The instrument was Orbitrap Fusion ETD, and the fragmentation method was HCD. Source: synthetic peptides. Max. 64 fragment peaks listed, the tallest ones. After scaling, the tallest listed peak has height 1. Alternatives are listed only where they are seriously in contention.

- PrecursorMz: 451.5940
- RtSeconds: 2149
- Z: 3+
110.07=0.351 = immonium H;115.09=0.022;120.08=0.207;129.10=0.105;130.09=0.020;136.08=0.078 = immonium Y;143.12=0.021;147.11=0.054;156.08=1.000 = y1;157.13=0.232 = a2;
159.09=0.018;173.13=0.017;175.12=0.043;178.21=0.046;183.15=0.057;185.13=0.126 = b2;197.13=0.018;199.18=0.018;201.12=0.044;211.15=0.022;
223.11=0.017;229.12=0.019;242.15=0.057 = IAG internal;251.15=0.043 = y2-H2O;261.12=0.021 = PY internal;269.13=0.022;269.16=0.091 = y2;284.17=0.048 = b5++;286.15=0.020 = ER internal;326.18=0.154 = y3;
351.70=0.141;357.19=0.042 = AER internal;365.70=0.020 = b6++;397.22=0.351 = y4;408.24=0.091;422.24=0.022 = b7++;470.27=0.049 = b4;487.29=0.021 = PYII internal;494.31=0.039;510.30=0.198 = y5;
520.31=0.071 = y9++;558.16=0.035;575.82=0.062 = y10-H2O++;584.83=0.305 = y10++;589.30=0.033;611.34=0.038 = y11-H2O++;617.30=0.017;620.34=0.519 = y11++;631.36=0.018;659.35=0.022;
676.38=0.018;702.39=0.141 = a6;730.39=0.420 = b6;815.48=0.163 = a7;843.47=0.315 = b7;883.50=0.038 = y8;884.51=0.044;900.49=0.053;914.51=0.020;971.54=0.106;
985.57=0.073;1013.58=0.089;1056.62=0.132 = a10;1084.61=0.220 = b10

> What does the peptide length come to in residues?
12 residues in total.

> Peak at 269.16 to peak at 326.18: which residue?
The residue mass of glycine (G) is 57.02, which matches the gap of 57.02.

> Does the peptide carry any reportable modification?
Negative.

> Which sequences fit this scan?
LAERPYIIAGLH
Confidence: firm
Close rivals: none

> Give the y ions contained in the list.
y1, y2, y3, y4, y5, y8, y9, y10 and y11.

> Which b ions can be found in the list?
b2, b4, b5, b6, b7 and b10.

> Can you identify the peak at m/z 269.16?
m/z 269.16 = y2; the last 2 residues (LH), charge 1+.

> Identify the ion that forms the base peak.
That's y1 at m/z 156.08, in other words the last residue (H), charge 1+.